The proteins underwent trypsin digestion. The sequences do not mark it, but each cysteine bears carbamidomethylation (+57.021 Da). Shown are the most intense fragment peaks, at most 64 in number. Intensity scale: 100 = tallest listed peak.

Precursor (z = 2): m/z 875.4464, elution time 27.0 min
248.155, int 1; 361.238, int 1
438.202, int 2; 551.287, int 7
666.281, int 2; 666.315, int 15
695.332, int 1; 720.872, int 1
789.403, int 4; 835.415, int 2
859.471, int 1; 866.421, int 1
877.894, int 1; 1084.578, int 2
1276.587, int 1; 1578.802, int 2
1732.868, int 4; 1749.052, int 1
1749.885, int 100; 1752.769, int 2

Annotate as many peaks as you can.
1749.885 parent; 666.315 b6; 551.287 b5; 789.403 y14++; 438.202 b4; 1084.578 y10; 1276.587 b12; 248.155 y2; 695.332 b13++; 361.238 y3; 720.872 y13++; 859.471 y7

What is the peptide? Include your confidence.
ATHQLDPAGPCQIITK - very strong